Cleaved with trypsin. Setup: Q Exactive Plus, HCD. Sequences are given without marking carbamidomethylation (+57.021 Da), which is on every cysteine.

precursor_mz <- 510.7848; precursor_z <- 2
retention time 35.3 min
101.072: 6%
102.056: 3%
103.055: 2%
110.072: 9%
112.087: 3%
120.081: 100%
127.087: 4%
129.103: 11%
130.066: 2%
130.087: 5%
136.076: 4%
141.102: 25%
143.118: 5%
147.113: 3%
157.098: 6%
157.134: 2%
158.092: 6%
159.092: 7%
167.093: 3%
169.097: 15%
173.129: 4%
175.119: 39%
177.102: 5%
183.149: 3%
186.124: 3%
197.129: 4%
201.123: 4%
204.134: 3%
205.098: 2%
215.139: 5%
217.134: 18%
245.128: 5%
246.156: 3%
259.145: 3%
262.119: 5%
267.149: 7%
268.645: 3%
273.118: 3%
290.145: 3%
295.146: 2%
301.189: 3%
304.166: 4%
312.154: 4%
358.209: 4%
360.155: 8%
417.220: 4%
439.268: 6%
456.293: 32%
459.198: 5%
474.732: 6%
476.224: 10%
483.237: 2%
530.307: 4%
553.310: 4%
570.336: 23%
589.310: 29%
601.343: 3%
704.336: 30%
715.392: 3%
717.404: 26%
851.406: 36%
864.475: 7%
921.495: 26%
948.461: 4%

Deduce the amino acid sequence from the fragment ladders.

The precursor appears at m/z 510.7848 with charge 2+; its neutral mass is 1019.555 Da.

Take water plus a proton (19.018) as the start and read the y series from the C-terminus:
y1 175.119: +156.101 = R
y2 246.156: +71.037 = A
y4 456.293: +210.137 = a gap consistent with L/I + P
y5 570.336: +114.043 = N
y6 717.404: +147.068 = F
y7 864.475: +147.071 = F
y8 921.495: +57.020 = G
Gap from the last y ion to MH+: 99.07 = V

b ladder as read from the N-terminus, with a proton (1.007) as the base:
b(n) 157.098: +156.091 = a gap consistent with R, or G + V
b(n) 304.166: +147.068 = F

That gives VGFFN{210.137}AR; these steps do not settle the rest.

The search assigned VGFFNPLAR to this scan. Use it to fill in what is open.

210.137 Da is PL, whose residues add up to 210.137.
Calculated mass 1019.555 Da; observed 1019.555 Da.

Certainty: 99%
What each peak is: 120.08 imm(F) | 175.12 y1 | 456.29 y4 | 921.50 y8 | 717.40 y6 | 570.34 y5 | 129.10 a2 | 864.48 y7 | 267.15 int(FF-CO) | 439.27 y4-NH3 | 157.10 b2 | 158.09 y1-NH3 | 262.12 int(FN) | 177.10 int(GF-CO) | 553.31 y5-NH3 | 304.17 b3 | 246.16 y2 | 112.09 imm(R-NH3) | 295.15 int(FF) | 205.10 int(GF)
Likely co-fragmented peptide: APFDLWDR, charge 2, m/z 510.25; its peaks: 169.10 b2 | 290.15 y2 | 476.22 y3 | 589.31 y4 | 704.34 y5 | 851.41 y6 | 948.46 y7